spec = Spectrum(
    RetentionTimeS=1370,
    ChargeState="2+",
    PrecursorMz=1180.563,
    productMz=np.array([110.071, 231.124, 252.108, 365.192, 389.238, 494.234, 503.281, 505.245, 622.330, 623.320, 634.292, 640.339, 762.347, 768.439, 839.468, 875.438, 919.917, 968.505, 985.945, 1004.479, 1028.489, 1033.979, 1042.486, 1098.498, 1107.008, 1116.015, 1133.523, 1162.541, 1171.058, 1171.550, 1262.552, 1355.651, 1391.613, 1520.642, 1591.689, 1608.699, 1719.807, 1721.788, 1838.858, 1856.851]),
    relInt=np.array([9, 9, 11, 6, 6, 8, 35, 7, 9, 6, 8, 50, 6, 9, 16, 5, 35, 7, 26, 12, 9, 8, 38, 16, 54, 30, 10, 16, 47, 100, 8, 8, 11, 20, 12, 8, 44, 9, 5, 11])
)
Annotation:
y3 +LEK 389.238
y4 +N 503.281
y5 +H 640.339
y6 +K 768.439
y7 +A 839.468
y8 +E 968.505
y11 +EEE 1355.651
b4 505.245
b5 +E 634.292
b6 +Q 762.347
b7 +L 875.438
b8 +E 1004.479
b9 +E 1133.523
b10 +E 1262.552
b11 +E 1391.613
b12 +E 1520.642
b13 +A 1591.689
b14 +K 1719.807
b15 +H 1856.851
b16^2 +N 985.945
b17^2 +L 1042.486
b18^2 +E 1107.008
y5-H2O 622.330
y5-NH3 623.320
b15-H2O 1838.858
b15-H2O^2 919.917
b17-NH3^2 1033.979
b18-NH3^2 1098.498
parent-H2O^2 1171.058
parent-NH3^2 1171.550
internal HN 252.108
internal HNL 365.192
internal HNLE 494.234
imm H 110.071
Leading candidate: NSFREQLEEEEEAKHNLEK with an M+1 precursor (90%)
Modifications: none | Theoretical neutral mass: 2358.1088 Da | Matched intensity: 89% | Source protein: Myosin-9 (MYH9, P35579) | Species: Homo sapiens

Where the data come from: The specimen is from Homo sapiens. The sample: material: primary proximal tubular epithelial cells; method: SILAC spike-in (heavy reference), Q Exactive. Tandem mass spectra were obtained by HCD.